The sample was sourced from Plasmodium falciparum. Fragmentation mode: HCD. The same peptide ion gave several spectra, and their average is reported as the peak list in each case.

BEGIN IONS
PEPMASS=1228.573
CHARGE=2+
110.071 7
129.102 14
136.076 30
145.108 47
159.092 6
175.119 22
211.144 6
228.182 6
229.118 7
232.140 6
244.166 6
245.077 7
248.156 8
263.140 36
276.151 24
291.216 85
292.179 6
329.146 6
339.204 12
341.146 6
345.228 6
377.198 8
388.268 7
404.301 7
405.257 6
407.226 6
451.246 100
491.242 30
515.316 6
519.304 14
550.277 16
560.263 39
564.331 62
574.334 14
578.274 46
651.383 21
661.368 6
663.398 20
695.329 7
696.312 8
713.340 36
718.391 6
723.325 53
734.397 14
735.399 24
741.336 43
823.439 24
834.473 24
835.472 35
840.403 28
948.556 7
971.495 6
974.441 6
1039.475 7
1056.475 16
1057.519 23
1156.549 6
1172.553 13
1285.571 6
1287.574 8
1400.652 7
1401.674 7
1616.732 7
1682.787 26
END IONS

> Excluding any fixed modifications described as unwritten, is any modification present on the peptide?
Modified: yes (an iTRAQ 4-plex tag on the N-terminus, carbamidomethylation on C14, carbamidomethylation on C17 and an iTRAQ 4-plex tag on K18).

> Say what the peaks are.
291.216 y1 +K(itraq4), 451.246 y2 +C(cam), 564.331 y3 +L, 663.398 y4 +V, 823.439 y5 +C(cam), 1057.519 y7 +SF, 1172.553 y8 +D, 1287.574 y9 +D, 1400.652 y10 +L, 1616.732 y12 +TD, 276.151 b1 +(itraq4)-M, 377.198 b2 +T, 491.242 b3 +N, 578.274 b4 +S, 741.336 b5 +Y, 840.403 b6 +V, 1056.475 b8 +TD, 974.441 y15-H2O 2+, 560.263 b4-H2O, 723.325 b5-H2O, 248.156 a1, 550.277 a4, 713.340 a5, 229.118 DL internal, 263.140 YV internal, 136.076 Y immonium, 145.108 cleaved tag, 1401.674 y10 iso1

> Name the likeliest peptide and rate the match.
(itraq4)-MTNSYVTDLDDSFC(cam)VLC(cam)K(itraq4)
Certainty: 99%
Next best: nothing close

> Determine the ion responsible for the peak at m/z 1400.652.
Ion y10 is the peak at m/z 1400.652: the last 10 residues (LDDSFCVLCK), charge 1+.

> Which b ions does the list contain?
b1, b2, b3, b4, b5, b6 and b8.

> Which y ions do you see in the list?
y1, y2, y3, y4, y5, y7, y8, y9, y10 and y12.